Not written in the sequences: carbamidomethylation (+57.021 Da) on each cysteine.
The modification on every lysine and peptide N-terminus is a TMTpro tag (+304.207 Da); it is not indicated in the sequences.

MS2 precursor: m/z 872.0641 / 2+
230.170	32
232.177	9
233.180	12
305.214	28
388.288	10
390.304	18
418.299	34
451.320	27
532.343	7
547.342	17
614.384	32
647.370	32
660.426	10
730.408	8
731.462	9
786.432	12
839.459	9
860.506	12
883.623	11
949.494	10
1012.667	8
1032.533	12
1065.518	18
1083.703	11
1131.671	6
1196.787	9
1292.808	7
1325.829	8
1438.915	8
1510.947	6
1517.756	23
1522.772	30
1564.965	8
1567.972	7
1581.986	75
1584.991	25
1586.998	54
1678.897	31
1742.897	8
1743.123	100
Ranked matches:
* LELAEKK: 50%
* LEIAEKK: 50%
The I/L forms fit the peaks equally well.
Precursor neutral mass: 1742.114 Da
Marked peaks (first sequence): {"305.214": "intact tag", "390.304": "a1", "418.299": "b1", "451.320": "y1", "547.342": "b2", "660.426": "b3", "731.462": "b4", "860.506": "b5", "883.623": "y2", "1012.667": "y3", "1083.703": "y4", "1196.787": "y5", "1292.808": "b6", "1325.829": "y6", "1743.123": "p"}

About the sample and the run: In terms of species, the sample is from Homo sapiens. The study seeks molecular signatures of myocardial recovery (reverse remodeling) after left ventricular assist device support in heart failure. Paired pre- and post-LVAD myocardial samples from responders and non-responders, plus non-failing control hearts, were profiled by RNA-seq and TMT proteomics and phosphoproteomics, with follow-up in rodent cardiomyocytes and engineered heart tissues. Proteins were proteolysed with trypsin. Instrument: Q Exactive HF-X. Fragment m/z values are singly charged equivalents where a charge could be assigned, and as recorded otherwise.